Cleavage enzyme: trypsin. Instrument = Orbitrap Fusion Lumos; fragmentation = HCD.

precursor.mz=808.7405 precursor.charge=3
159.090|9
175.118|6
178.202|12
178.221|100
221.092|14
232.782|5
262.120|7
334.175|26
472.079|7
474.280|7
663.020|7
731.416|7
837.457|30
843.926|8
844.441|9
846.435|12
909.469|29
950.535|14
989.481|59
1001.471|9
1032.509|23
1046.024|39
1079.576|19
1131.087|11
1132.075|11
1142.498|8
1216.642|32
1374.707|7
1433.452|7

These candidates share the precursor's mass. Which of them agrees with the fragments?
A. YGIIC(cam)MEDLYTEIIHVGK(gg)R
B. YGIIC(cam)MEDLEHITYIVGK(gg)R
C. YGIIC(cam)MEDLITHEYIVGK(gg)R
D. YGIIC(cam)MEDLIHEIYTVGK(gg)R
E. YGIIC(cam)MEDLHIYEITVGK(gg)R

Which one? D, YGIIC(cam)MEDLIHEIYTVGK(gg)R.

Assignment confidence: 0.99
Fragment assignments: y1 175.118; y3 474.280; y6 837.457; y7 950.535; y8 1079.576; y9 1216.642; y14²⁺ 909.469; y15²⁺ 989.481; y16²⁺ 1046.024; y18²⁺ 1131.087; b2 221.092; b3 334.175